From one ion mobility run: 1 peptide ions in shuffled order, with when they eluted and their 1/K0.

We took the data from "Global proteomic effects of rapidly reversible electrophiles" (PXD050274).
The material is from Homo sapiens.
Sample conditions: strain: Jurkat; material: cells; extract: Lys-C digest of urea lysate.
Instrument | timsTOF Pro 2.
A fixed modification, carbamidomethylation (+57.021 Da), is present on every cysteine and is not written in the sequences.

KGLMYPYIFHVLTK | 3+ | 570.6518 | 38.8 min | 0.868